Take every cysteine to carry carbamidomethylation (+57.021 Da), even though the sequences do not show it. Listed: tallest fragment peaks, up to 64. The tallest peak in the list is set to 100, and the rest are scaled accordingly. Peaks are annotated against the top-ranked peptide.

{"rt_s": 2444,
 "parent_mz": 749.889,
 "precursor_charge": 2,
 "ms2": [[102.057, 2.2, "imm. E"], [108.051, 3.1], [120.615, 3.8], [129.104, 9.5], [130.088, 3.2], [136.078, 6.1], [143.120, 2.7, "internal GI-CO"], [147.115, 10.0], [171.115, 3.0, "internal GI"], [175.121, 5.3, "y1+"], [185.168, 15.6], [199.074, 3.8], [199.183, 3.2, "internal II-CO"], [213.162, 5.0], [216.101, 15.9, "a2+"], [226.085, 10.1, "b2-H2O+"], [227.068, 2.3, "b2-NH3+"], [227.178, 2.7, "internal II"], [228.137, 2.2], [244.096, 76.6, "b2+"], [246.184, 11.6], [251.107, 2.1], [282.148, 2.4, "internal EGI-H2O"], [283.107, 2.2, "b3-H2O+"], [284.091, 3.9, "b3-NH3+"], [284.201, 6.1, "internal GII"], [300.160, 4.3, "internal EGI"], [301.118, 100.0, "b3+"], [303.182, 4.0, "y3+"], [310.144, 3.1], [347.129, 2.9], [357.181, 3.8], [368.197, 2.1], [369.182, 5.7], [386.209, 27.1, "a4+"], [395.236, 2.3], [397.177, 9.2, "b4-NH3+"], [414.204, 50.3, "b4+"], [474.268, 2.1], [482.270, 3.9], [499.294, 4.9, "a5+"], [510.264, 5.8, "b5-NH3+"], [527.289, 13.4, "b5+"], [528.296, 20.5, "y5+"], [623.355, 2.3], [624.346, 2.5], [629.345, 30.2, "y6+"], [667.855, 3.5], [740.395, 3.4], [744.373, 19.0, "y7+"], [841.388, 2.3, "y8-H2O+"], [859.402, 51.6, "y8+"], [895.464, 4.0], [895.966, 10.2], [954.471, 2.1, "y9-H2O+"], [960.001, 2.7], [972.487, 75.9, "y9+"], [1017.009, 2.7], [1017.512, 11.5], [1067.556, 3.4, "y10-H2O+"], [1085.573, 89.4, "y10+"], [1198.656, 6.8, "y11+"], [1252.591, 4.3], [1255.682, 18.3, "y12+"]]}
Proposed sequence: NEGIIIDDTPQGAR (very high, 99%)
Formula: C62H103N19O24 | Explained intensity: 82% | Bond coverage: 10 of 13 | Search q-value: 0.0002 | Neutral mass: 1497.763 Da

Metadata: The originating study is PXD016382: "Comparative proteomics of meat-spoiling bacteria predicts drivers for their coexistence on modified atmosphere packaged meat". Recorded for this sample: material: bacterial cells; medium: meat simulation medium; time: exponential growth phase. The protease used was trypsin. Spectra from Q Exactive HF-X, fragmentation method HCD.